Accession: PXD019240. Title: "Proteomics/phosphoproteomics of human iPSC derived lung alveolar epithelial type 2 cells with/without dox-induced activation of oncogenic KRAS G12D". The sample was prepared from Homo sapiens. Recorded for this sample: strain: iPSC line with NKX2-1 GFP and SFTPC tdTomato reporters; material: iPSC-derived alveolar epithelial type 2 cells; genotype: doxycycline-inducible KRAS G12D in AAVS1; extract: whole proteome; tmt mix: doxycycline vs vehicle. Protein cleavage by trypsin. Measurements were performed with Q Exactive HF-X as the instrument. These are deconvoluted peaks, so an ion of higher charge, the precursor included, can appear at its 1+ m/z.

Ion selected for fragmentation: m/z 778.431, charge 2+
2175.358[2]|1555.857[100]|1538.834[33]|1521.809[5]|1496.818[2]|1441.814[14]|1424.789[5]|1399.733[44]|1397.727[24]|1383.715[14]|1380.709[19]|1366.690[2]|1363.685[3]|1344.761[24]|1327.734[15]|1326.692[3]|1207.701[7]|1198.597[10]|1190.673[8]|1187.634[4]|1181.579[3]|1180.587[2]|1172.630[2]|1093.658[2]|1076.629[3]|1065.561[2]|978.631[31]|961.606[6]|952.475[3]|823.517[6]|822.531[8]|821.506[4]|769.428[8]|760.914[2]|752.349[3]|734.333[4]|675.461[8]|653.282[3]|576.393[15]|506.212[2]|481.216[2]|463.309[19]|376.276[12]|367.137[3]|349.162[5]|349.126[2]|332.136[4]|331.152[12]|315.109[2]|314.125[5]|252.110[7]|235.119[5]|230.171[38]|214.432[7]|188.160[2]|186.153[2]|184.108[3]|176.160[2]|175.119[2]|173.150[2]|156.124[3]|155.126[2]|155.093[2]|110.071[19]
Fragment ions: 376.276: y1 +K[+229.1629]; 463.309: y2 +S; 576.393: y3 +L; 675.461: y4 +V; 822.531: y5 +F; 978.631: y6 +R; 1093.658: y7 +D; 1207.701: y8 +N; 1344.761: y9 +H; 1441.814: y10 +P; 349.162: b3 +NPH; 734.333: b6 +NDR; 1180.587: b10; 961.606: y6-NH3; 1076.629: y7-NH3; 1190.673: y8-NH3; 1327.734: y9-NH3; 1424.789: y10-NH3; 331.152: b3-H2O; 332.136: b3-NH3; 184.108: a2; 769.428: p-H2O++; 1555.857: p; 367.137: int. HND; 110.071: immonium H; 230.171: whole tag
ID: NPHNDRFVLSK[+229.1629] (confidence 99%)
Modifications: a TMT 6/10/11-plex tag on K11
Calculated monoisotopic mass: 1554.8470 Da
Matched intensity: 61%
Bonds covered: 10 of 10
Neutral mass: 1554.847 Da